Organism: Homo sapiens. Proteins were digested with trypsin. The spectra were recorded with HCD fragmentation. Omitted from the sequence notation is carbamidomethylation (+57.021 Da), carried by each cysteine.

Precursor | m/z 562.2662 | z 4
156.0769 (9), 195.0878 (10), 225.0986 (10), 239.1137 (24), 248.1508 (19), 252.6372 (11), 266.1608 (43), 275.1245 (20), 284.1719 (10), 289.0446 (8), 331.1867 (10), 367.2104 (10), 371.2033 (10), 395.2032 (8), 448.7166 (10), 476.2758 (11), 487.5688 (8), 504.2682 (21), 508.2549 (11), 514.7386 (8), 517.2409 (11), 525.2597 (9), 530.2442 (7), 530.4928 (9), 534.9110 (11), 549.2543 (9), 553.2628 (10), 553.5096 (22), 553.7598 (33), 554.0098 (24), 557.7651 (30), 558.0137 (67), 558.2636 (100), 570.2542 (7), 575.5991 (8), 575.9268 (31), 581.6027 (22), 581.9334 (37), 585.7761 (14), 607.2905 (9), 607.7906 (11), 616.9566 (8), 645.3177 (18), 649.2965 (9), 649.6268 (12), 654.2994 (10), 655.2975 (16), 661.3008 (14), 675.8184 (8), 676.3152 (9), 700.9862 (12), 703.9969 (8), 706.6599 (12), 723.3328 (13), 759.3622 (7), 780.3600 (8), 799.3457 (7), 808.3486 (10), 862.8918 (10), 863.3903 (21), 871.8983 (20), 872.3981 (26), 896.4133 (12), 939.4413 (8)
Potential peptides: {"HKTHPSNHHHHHNHHSHK": "firm, 99%"}
Formula: C95H132N42O24; Calculated mass: 2245.0400 Da; Mass error: -1.9 ppm; Matched intensity: 66%; Backbone bonds with an ion: 13 of 17; From protein: Cyclin-T1 (CCNT1, O60563); Protein positions: 510-527; Organism: Homo sapiens; Precursor neutral mass: 2245.036 Da
Explained peaks: y2 = 284.1719, y3 = 371.2033, y4 = 508.2549, y5 = 645.3177, y6 = 759.3622, y7 = 896.4133, y7++ = 448.7166, y8++ = 517.2409, y9++ = 585.7761, y10++ = 654.2994, y13+++ = 549.2543, y14++ = 871.8983, y14+++ = 581.6027, b2 = 266.1608, b3 = 367.2104, b4 = 504.2682, b4++ = 252.6372, b8 = 939.4413, b10++ = 607.2905, b11++ = 675.8184, y14-H2O++ = 862.8918, y14-NH3++ = 863.3903, b2-H2O = 248.1508, b9-NH3++ = 530.2442, a4 = 476.2758, precursor-H2O++++ = 557.7651, precursor-NH3++++ = 558.0137, int. HS = 225.0986, int. TH = 239.1137, int. HH = 275.1245, precursor-NH3++++ iso1 = 558.2636, y14+++ iso1 = 581.9334, b10++ iso1 = 607.7906, b11++ iso1 = 676.3152, y14++ iso1 = 872.3981